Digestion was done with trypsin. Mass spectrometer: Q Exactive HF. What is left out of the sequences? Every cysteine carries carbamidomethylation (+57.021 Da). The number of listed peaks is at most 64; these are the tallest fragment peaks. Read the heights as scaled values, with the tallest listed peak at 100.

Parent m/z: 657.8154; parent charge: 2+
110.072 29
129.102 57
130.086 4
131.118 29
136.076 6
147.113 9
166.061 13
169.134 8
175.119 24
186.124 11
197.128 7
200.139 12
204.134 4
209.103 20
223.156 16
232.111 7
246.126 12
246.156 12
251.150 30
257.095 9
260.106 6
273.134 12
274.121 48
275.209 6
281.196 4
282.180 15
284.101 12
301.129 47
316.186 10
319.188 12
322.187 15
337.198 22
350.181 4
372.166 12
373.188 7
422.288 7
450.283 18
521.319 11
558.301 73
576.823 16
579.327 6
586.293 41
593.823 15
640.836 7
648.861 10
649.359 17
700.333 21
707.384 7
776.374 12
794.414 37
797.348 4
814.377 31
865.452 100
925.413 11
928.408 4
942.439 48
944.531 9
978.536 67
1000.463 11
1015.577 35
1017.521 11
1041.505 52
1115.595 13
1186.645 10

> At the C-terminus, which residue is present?
Arginine, symbol R.

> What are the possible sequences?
{"LCVQNNPNEAR": 0.99}

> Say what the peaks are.
175.12: y1+, 246.16: y2+, 586.29: y5+, 700.33: y6+, 814.38: y7+, 942.44: y8+, 1041.51: y9+, 274.12: b2+, 373.19: b3+, 797.35: y7-NH3+, 925.41: y8-NH3+, 246.13: a2+
Probably mixed in: KAHLASQYLQR (2+), giving 200.14: b2+, 337.20: b3+, 450.28: b4+, 521.32: b5+, 579.33: y4+, 707.38: y5+, 794.41: y6+, 865.45: y7+, 978.54: y8+, 1115.60: y9+